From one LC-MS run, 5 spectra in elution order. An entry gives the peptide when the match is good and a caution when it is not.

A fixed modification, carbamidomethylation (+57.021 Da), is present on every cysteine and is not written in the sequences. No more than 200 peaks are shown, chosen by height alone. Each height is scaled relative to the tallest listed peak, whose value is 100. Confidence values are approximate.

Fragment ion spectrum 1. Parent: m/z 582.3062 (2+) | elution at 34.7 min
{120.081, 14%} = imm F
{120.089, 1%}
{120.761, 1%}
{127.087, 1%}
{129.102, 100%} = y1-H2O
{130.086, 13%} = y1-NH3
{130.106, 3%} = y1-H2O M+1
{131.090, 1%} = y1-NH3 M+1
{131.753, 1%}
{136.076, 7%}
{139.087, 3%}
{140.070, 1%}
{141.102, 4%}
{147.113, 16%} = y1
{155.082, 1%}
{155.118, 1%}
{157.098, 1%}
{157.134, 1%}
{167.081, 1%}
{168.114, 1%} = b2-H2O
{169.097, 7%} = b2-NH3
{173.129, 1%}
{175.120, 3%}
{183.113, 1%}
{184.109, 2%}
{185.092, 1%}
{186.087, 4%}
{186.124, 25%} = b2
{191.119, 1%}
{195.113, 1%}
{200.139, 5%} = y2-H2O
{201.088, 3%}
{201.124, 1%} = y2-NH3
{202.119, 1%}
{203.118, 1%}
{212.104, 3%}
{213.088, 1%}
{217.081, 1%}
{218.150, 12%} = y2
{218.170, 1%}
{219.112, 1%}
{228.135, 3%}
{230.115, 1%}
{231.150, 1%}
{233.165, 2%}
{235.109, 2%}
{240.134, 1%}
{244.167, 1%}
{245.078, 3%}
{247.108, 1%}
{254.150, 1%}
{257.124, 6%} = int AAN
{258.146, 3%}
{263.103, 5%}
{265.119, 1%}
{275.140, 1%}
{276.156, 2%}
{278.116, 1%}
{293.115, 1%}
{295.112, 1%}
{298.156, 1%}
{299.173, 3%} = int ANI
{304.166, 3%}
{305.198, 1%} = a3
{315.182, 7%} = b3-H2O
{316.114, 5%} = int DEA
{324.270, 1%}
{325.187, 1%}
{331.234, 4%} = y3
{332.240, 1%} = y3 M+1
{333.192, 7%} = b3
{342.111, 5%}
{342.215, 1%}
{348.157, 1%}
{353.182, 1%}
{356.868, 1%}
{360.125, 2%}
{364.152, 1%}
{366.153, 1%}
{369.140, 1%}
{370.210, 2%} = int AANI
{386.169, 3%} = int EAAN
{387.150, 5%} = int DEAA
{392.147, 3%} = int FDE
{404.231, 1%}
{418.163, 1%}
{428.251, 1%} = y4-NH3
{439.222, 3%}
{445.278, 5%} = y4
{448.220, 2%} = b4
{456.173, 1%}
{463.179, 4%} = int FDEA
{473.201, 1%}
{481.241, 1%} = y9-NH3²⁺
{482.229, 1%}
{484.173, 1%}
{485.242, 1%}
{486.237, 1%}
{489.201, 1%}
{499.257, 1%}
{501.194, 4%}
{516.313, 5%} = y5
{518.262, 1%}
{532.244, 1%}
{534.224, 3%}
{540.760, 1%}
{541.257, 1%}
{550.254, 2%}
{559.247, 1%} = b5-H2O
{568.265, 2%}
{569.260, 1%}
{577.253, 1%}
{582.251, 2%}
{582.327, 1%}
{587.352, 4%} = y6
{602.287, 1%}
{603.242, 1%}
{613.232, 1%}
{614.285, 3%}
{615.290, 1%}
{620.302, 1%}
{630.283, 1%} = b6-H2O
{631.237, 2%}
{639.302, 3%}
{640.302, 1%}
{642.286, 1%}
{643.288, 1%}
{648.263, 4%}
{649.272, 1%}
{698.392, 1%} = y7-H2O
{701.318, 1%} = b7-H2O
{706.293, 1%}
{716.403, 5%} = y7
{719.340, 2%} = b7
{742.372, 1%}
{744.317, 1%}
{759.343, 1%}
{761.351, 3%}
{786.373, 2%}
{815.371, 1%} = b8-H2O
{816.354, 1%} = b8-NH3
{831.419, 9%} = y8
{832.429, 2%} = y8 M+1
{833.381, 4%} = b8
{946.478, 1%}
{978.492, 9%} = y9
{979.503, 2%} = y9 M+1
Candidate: GKFDEAANIAK, probability 99%
Mass error: -0.3 ppm

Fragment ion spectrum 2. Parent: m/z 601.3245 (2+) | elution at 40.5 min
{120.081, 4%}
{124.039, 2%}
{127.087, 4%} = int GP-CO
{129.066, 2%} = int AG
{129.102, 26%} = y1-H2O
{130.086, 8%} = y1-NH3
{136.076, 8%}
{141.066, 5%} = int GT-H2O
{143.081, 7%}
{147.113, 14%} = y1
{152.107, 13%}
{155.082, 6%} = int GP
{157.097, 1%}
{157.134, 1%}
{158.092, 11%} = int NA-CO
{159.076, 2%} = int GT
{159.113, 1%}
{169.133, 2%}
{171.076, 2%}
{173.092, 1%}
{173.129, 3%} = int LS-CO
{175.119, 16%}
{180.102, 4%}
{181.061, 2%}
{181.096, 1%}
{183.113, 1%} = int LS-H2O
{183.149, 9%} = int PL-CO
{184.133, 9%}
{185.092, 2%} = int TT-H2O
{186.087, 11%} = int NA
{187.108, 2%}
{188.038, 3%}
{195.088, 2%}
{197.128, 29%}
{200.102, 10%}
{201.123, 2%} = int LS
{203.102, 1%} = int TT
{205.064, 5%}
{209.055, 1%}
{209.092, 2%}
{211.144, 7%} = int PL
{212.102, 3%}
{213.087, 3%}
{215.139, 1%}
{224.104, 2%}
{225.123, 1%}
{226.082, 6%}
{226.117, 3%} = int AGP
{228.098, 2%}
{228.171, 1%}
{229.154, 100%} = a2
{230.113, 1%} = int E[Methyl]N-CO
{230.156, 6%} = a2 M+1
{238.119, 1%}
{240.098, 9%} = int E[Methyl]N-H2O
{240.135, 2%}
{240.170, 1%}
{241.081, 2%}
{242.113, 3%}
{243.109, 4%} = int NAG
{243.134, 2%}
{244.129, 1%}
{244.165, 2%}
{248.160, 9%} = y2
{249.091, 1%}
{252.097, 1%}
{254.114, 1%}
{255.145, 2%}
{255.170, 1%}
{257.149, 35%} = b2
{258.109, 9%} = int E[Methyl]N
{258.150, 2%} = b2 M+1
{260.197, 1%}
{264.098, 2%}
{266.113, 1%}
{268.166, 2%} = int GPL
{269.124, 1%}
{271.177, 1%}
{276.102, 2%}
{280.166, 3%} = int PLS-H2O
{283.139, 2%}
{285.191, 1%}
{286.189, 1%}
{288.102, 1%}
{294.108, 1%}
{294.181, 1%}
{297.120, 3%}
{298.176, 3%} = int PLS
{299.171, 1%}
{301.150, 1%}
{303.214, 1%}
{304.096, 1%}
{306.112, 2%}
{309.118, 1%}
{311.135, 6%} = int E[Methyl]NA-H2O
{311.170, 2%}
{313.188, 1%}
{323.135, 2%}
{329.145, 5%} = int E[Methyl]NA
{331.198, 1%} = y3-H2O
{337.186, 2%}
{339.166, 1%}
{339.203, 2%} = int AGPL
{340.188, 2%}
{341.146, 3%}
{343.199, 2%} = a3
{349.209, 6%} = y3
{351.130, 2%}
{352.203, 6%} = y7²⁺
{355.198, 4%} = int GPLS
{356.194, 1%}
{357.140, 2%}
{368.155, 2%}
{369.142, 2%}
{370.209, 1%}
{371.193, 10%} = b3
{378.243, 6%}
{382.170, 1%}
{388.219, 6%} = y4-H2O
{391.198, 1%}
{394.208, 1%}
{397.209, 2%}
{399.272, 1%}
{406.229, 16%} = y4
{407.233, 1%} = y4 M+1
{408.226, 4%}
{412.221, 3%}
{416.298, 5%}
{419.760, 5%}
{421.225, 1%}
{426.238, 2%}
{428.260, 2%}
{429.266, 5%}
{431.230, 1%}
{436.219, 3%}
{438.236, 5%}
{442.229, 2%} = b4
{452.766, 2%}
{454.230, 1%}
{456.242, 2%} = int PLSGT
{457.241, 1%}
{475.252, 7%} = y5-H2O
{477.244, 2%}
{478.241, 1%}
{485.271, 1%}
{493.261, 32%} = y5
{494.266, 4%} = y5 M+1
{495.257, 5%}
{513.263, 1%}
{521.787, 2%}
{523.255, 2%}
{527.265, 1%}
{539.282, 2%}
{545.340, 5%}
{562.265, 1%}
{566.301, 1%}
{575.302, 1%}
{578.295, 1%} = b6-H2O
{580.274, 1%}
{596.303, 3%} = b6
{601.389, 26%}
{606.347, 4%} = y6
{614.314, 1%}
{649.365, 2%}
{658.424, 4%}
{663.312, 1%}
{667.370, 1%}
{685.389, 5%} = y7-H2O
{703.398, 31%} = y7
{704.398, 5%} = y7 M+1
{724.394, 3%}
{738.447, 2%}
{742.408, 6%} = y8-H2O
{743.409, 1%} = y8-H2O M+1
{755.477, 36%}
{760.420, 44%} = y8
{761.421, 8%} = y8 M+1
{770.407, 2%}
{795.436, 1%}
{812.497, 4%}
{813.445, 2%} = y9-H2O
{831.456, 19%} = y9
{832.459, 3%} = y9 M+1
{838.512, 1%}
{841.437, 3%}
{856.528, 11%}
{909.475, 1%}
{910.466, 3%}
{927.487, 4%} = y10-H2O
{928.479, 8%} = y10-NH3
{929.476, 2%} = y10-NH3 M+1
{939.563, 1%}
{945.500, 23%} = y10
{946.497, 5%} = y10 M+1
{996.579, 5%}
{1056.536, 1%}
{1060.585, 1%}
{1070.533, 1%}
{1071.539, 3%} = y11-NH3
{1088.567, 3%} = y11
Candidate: LE[Methyl]NAGPLSGTTK, probability 90%
Mass error: -0.5 ppm

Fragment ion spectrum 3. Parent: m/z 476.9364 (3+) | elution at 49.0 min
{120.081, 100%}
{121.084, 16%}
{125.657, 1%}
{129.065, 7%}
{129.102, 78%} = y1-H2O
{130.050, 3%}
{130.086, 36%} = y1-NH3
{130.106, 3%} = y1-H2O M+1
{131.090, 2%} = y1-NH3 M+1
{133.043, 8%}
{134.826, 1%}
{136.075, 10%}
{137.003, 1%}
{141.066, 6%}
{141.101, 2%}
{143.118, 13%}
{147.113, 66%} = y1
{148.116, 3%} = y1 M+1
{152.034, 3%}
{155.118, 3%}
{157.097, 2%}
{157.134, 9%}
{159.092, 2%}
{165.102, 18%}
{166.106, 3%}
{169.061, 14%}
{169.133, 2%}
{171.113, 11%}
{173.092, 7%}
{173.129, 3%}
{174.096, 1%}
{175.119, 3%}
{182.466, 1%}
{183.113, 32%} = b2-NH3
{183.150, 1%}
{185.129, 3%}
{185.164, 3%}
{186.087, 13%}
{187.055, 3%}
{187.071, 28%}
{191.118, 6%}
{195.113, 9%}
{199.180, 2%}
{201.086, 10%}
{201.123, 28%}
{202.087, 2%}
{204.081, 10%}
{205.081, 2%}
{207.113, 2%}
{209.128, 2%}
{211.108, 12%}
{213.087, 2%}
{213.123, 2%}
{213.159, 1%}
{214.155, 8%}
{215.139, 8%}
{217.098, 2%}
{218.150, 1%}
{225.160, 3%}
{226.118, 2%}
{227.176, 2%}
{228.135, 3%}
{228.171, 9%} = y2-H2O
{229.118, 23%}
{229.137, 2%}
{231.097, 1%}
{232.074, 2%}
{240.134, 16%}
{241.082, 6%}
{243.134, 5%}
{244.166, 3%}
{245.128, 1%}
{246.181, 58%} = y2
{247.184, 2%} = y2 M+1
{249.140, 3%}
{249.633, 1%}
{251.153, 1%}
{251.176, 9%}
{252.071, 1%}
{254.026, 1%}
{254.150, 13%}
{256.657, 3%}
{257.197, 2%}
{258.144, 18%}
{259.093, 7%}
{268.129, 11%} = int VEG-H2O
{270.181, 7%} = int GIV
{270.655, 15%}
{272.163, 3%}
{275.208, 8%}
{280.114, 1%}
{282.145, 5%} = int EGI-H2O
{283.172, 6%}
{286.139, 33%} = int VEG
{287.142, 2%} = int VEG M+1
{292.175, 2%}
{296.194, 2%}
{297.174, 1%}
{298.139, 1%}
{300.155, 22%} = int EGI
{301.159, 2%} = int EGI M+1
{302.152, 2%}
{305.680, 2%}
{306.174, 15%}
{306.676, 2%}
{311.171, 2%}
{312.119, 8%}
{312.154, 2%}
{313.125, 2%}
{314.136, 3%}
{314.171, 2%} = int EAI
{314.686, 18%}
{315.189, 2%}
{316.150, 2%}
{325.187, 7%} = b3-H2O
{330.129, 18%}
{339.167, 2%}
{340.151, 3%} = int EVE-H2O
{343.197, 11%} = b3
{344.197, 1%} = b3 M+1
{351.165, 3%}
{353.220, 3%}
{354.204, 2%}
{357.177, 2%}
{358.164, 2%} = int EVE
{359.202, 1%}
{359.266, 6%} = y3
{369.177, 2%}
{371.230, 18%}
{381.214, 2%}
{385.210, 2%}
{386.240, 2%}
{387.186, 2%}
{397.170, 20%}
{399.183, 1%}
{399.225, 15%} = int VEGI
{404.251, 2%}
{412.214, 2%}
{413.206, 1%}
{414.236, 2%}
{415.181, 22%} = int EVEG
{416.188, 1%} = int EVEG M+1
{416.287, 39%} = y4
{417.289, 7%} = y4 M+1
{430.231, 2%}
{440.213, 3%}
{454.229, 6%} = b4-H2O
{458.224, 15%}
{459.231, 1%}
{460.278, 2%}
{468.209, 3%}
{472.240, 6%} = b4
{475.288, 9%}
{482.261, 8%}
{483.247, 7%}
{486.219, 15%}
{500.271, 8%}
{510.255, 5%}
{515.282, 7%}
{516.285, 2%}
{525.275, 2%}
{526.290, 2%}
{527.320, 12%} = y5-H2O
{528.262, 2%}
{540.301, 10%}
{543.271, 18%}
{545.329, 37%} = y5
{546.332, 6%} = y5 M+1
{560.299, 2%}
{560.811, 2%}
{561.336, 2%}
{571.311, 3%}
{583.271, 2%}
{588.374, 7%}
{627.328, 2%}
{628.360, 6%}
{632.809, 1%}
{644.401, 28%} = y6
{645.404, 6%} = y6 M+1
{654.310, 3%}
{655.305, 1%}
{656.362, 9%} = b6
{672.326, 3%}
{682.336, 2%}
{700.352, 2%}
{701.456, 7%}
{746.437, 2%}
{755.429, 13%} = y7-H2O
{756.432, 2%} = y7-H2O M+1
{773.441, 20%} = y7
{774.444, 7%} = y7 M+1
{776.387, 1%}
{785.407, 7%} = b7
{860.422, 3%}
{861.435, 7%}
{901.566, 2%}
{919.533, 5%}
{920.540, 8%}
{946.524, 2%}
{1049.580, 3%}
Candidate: AKE[Methyl]EAIEVEGIVK, probability 80%; or AK[Methyl]EEAIEVEGIVK, probability 5%

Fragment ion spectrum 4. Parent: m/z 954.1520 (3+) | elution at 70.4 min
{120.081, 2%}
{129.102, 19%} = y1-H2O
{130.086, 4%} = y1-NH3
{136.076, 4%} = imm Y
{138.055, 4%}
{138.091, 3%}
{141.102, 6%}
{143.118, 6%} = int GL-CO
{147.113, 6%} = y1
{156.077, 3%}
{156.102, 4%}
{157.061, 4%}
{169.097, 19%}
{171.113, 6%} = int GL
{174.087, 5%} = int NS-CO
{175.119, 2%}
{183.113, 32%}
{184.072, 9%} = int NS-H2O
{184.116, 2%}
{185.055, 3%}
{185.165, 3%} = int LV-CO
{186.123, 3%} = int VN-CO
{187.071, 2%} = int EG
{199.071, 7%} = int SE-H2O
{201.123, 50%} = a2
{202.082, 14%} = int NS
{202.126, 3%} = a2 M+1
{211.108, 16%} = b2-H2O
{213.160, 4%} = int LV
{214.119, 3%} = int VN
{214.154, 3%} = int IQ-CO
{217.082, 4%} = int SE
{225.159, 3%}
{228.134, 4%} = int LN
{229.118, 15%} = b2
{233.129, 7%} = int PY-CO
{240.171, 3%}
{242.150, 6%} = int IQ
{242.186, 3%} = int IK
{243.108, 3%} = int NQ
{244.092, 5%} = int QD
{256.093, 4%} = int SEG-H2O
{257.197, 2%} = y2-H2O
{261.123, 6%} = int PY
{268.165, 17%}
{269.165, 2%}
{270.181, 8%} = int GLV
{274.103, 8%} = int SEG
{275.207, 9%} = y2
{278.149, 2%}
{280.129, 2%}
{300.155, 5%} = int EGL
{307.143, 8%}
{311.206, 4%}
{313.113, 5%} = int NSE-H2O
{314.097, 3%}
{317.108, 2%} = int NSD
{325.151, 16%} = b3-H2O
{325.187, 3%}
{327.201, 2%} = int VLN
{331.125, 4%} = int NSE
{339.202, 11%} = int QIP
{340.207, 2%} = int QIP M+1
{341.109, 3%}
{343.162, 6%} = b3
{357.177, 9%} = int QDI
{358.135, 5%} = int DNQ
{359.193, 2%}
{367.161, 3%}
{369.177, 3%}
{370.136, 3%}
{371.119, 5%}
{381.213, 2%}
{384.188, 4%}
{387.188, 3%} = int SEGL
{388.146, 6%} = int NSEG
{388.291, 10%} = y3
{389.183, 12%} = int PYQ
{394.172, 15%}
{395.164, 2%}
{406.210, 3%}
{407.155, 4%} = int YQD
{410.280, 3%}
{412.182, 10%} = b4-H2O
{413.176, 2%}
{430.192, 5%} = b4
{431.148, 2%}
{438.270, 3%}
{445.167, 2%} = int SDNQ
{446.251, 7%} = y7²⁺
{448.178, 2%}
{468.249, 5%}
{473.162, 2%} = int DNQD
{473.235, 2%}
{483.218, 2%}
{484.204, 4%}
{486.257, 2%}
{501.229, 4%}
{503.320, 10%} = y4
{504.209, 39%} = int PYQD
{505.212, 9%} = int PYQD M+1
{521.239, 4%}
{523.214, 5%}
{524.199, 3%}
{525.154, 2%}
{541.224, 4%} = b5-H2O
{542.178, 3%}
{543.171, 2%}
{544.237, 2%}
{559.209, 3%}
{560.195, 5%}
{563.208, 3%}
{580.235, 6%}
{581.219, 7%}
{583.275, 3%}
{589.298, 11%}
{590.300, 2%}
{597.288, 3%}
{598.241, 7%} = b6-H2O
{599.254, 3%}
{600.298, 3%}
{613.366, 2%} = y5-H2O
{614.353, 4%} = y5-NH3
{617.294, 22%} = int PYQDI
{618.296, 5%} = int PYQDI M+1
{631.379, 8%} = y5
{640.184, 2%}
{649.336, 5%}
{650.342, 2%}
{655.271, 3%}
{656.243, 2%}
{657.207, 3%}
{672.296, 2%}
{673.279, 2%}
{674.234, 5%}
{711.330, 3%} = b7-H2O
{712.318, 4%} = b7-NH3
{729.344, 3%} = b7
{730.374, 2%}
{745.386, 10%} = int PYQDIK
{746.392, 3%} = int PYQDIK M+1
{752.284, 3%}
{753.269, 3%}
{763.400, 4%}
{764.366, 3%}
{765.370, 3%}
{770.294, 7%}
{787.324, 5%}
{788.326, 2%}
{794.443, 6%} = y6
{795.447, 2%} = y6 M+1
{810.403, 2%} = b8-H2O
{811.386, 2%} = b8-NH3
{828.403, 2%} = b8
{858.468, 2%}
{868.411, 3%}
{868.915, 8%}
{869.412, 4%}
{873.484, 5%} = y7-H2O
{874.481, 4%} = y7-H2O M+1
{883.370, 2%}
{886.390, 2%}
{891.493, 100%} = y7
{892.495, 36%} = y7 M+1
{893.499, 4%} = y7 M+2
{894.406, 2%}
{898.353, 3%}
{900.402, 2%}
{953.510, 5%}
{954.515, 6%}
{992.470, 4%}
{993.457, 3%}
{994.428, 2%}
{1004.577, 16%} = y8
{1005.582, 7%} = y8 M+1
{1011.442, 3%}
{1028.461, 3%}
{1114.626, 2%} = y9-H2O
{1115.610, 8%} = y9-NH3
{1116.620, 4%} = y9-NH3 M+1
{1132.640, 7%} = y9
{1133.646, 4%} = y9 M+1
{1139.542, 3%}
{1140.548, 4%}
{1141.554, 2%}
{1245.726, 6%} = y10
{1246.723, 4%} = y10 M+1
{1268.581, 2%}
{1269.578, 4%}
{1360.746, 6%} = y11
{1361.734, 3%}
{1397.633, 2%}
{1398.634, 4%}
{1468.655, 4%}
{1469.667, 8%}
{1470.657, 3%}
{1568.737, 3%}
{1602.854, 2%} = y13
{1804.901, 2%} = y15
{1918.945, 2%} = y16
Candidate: EVNSEGLVLNSDNQDIQIPYQDIKK picked at isotope +1, probability 98%

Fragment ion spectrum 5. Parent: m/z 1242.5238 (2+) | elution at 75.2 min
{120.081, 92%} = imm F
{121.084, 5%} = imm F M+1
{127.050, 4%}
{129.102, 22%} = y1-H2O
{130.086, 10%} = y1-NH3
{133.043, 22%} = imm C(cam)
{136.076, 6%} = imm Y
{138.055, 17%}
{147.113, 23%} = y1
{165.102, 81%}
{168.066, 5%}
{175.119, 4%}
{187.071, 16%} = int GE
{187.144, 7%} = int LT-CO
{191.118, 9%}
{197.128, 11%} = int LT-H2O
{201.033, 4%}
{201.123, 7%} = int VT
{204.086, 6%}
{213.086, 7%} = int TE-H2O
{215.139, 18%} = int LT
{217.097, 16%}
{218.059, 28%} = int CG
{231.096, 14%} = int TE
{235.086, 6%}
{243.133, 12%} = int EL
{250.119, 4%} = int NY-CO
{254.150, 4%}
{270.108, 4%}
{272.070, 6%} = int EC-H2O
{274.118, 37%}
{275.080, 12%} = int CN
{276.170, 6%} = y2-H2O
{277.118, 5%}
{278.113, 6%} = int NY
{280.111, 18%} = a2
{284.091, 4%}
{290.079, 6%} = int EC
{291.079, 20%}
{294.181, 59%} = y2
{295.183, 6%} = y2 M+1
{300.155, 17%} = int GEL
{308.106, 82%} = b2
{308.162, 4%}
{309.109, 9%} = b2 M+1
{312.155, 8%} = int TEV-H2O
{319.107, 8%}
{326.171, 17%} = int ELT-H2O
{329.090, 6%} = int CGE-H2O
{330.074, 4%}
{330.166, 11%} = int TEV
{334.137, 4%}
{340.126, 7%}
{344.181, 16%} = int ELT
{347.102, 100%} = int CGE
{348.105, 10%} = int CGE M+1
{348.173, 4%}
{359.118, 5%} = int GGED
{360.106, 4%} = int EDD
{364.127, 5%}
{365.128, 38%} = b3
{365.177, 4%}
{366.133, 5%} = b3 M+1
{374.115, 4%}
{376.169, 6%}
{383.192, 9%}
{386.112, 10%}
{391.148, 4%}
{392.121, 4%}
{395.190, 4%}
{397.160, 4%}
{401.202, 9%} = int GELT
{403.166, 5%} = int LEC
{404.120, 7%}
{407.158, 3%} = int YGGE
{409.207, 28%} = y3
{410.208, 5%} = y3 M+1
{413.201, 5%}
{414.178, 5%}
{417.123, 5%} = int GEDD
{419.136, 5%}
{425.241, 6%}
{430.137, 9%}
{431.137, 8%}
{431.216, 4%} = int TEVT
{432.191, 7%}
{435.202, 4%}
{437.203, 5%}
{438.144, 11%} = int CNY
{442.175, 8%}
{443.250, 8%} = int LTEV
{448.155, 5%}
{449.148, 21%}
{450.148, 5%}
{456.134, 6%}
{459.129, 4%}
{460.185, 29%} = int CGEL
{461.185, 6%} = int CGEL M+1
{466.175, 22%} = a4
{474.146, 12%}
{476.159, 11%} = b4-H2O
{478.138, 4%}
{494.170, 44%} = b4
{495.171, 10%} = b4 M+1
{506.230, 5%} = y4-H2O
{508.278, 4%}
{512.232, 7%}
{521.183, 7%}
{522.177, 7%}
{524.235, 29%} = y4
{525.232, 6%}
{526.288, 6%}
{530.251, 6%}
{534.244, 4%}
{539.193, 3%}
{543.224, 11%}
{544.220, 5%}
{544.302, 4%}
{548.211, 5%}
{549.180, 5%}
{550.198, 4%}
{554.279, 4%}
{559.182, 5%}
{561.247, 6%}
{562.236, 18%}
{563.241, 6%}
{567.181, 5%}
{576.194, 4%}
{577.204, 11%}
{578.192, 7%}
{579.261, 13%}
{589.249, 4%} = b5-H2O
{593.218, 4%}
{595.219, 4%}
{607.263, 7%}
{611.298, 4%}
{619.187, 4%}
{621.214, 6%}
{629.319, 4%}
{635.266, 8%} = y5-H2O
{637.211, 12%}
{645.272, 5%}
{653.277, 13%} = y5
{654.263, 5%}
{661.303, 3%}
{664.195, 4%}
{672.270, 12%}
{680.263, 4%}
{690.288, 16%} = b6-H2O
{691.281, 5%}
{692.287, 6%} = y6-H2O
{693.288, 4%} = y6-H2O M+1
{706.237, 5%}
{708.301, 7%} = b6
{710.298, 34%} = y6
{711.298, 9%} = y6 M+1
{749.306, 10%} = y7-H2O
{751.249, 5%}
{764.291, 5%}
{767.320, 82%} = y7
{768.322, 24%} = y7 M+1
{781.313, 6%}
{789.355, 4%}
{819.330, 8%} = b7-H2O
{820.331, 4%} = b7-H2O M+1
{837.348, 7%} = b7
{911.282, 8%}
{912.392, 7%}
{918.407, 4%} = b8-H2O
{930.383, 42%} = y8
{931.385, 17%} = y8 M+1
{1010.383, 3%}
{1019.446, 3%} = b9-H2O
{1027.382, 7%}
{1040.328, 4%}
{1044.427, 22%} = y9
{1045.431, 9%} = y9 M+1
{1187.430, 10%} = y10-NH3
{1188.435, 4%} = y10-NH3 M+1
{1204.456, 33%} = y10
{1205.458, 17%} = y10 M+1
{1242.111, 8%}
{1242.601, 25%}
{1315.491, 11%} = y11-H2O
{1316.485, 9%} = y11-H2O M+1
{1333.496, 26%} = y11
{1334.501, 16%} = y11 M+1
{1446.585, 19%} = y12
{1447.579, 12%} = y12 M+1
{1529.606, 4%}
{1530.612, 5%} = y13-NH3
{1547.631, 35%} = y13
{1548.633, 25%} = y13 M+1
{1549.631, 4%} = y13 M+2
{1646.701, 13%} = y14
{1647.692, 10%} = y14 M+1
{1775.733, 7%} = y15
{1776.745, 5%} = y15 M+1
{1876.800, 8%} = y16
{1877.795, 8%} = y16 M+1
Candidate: FCGELTEVTLECNYGGEDDFK picked at isotope +1, probability 99%

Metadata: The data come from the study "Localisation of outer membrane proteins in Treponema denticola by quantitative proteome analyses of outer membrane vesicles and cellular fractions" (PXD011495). Taxon: Treponema denticola ATCC 35405. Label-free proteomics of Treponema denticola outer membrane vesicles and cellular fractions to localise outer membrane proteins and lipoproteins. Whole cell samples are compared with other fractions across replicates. Sample conditions: strain: ATCC 35405. Digestion enzyme: trypsin. For these measurements the instrument was Q Exactive.